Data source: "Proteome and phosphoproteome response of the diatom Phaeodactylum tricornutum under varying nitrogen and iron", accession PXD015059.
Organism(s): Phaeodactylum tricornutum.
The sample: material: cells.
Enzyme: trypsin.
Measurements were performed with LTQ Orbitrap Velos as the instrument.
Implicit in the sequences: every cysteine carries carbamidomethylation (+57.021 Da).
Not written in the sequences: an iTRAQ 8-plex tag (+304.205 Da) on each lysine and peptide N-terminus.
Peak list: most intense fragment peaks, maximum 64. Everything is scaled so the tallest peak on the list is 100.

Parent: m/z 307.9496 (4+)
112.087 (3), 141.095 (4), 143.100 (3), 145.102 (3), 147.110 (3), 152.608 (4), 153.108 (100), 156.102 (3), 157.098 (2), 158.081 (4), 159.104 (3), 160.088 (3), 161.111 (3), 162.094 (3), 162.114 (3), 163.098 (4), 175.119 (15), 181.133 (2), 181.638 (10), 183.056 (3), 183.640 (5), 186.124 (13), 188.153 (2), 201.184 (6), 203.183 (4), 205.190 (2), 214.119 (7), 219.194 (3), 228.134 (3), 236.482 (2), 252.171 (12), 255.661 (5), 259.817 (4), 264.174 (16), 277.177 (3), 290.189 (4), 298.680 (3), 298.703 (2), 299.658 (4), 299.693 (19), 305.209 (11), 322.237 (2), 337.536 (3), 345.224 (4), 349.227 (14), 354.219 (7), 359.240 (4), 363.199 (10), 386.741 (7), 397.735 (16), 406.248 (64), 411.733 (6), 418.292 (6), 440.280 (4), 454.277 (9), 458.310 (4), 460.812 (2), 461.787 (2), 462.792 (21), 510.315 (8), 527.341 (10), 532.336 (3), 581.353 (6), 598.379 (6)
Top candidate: LNVAPVRR 98%
Mods: only the fixed ones | Matched intensity: 36% | Protein: Small ribosomal subunit protein uS5 (PTTT1_LOCUS50395, A0A8J9TYP1) | Position in protein: 145-152 | Observed mass: 1227.769 Da | Residues whose order the peaks leave open: P5-R7
Marked peaks: 175.119 [y1 +R]; 527.341 [y4 +PVR]; 264.174 [y4++]; 598.379 [y5 +A]; 299.693 [y5++]; 349.227 [y6++ +V]; 406.248 [y7++ +N]; 418.292 [b1 +L]; 532.336 [b2 +N]; 510.315 [y4-NH3]; 255.661 [y4-NH3++]; 581.353 [y5-NH3]; 397.735 [y7-NH3++]; 112.087 [imm(R-NH3)]